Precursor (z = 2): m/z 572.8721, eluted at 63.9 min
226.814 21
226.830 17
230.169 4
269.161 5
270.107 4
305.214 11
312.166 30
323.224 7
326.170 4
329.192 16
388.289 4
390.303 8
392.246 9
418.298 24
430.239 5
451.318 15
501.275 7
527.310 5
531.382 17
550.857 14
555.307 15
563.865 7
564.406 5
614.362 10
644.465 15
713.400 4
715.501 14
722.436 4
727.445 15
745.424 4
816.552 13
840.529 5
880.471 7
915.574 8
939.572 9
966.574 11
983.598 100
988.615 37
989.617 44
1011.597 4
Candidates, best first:
* [+304.2071]-LIIATPGR - 50%
* [+304.2071]-ILIATPGR - 50%
Ions assigned, assuming the first:
305.214,whole tag
312.166,y3-NH3
329.192,y3
390.303,a1
418.298,b1
430.239,y4
501.275,y5
531.382,b2
563.865,prec-H2O²⁺
614.362,y6
644.465,b3
715.501,b4
727.445,y7
816.552,b5

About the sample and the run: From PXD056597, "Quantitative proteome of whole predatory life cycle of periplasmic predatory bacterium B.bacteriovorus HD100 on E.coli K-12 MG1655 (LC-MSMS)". Sample from Bdellovibrio bacteriovorus HD100. The sample: strain: HD100 and K-12 MG1655; material: cell pellet; genotype: wild type; medium: Ca/HEPES buffer. Digested with trypsin. Acquisition instrument: Orbitrap Fusion Lumos.